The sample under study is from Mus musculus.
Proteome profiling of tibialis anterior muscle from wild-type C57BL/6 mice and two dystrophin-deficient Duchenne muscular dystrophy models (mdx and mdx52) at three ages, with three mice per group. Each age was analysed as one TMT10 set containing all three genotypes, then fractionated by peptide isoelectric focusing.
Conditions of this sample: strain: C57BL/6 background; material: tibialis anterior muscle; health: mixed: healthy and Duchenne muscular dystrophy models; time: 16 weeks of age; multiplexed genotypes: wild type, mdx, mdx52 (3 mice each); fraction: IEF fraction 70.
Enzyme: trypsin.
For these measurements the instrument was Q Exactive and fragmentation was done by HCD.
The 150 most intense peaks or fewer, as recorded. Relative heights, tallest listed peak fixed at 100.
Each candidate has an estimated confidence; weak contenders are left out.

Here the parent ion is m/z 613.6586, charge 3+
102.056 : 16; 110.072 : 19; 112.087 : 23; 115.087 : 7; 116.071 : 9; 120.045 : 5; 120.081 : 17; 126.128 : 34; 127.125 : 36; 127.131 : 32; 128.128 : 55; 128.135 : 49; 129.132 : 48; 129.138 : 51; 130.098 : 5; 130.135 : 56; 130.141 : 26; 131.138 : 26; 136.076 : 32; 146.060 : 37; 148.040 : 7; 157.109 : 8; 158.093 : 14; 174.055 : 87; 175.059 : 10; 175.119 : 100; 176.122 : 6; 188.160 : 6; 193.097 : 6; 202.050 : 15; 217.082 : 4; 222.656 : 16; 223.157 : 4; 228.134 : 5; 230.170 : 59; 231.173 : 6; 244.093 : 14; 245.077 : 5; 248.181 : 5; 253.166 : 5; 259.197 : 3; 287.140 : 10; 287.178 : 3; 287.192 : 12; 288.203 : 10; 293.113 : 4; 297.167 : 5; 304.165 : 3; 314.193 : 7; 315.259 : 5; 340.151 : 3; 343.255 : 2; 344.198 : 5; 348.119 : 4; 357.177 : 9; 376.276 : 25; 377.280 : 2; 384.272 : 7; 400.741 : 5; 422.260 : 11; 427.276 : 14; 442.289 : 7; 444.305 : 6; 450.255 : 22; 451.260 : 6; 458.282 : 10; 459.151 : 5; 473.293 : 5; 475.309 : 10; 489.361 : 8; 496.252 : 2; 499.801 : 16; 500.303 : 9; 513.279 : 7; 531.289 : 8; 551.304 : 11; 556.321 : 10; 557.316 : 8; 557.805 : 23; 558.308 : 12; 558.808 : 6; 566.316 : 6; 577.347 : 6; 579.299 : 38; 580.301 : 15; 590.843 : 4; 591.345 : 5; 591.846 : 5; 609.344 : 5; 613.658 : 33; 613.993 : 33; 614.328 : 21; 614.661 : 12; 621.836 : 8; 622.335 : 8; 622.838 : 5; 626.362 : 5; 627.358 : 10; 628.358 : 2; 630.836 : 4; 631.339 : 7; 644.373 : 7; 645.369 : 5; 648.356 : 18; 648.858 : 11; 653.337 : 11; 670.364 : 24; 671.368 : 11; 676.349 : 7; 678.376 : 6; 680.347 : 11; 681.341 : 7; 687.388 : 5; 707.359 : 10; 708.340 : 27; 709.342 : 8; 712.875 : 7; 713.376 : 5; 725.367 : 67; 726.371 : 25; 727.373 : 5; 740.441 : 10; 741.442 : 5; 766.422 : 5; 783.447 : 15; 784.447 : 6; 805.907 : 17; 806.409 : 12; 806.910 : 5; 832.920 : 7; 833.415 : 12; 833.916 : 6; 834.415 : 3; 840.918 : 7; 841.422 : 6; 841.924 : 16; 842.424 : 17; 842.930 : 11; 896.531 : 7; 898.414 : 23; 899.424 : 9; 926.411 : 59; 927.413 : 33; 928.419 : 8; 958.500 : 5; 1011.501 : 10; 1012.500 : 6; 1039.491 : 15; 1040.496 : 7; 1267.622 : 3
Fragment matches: 175.119 (y1 +R), 444.305 (y3 +IR), 222.656 (y3++), 287.178 (y4++ +E), 687.388 (y5 +N), 344.198 (y5++), 400.741 (y6++ +L), 566.316 (y8++ +W[Dioxidation]L), 630.836 (y9++ +E), 287.192 (b1 +[TMT6plex]-G), 450.255 (b2 +Y), 579.299 (b3 +E), 708.340 (b4 +E), 926.411 (b5 +W[Dioxidation]), 1039.491 (b6 +L), 157.109 (y1-H2O), 158.093 (y1-NH3), 314.193 (y2-NH3), 427.276 (y3-NH3), 556.321 (y4-NH3), 670.364 (y5-NH3), 783.447 (y6-NH3), 896.531 (y7-NH3), 557.316 (y8-H2O++), 557.805 (y8-NH3++), 621.836 (y9-H2O++), 259.197 (a1), 422.260 (a2), 551.304 (a3), 680.347 (a4), 898.414 (a5), 1011.501 (a6), 613.658 (p+++), 357.177 (int LNE), 513.279 (int NEIR), 102.056 (immonium E), 112.087 (immonium R-NH3), 136.076 (immonium Y), 230.170 (cleaved tag), 126.128 (reporter ion), 127.125 (reporter ion), 127.131 (reporter ion), 128.128 (reporter ion), 128.135 (reporter ion), 129.132 (reporter ion), 129.138 (reporter ion), 130.135 (reporter ion), 130.141 (reporter ion), 131.138 (reporter ion), 176.122 (y1 M+1), 223.157 (y3++ M+1), 231.173 (cleaved tag M+1), 451.260 (b2 M+1), 558.308 (y8-NH3++ M+1), 558.808 (y8-NH3++ M+2), 580.301 (b3 M+1), 613.993 (p+++ M+1), 614.328 (p+++ M+2), 614.661 (p+++ M+3), 622.335 (y9-H2O++ M+1), 622.838 (y9-H2O++ M+2), 671.368 (y5-NH3 M+1), 709.342 (b4 M+1), 784.447 (y6-NH3 M+1), 899.424 (a5 M+1), 927.413 (b5 M+1), 928.419 (b5 M+2), 1012.500 (a6 M+1), 1040.496 (b6 M+1)
Top candidate: [TMT6plex]-GYEEW[Dioxidation]LLNEIRR 0.90
Modifications: a TMT 6/10/11-plex tag on the N-terminus and dioxidation on W5 | Calculated mass: 1837.9526 Da | Precursor mass error: +0.8 ppm | Backbone bonds with an ion: 10 of 11 | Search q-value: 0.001 | Precursor neutral mass: 1837.954 Da | Order taken from the database: I10-R11